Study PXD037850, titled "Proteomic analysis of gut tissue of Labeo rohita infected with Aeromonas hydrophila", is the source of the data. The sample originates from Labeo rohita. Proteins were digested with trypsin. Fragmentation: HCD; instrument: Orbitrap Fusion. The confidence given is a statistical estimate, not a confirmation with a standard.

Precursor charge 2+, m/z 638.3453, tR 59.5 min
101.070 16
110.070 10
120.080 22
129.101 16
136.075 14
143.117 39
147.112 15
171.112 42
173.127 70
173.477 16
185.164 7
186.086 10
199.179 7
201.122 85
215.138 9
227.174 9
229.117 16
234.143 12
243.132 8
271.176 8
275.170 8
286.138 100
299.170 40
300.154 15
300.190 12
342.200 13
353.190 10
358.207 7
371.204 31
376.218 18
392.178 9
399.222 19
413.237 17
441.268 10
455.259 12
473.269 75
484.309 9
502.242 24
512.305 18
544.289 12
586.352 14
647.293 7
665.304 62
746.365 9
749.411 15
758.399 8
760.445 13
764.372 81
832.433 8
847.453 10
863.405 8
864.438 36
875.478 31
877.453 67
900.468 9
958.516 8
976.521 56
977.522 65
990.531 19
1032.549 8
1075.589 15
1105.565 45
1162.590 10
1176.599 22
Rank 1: VADLLVYMHSK (prob. 99%)
Formula: C58H94N14O16S
Calculated mass: 1274.6693 Da
Species: Labeo rohita
Labelled peaks: imm. H 110.070, y1-H2O 129.101, imm. Y 136.075, a2 143.117, y1 147.112, b2 171.112, int. LL-CO 199.179, int. DL-CO 201.122, int. LL 227.174, int. DL 229.117, y2 234.143, b3 286.138, int. ADL 300.154, int. DLL 342.200, y3-H2O 353.190, y3 371.204, int. LVY 376.218, b4 399.222, int. ADLL 413.237, int. DLLV 441.268, a5 484.309, y4 502.242, b5 512.305, y5-H2O 647.293, y5 665.304, y6-H2O 746.365, y6 764.372, y7 877.453, y8 990.531, y9 1105.565, y10 1176.599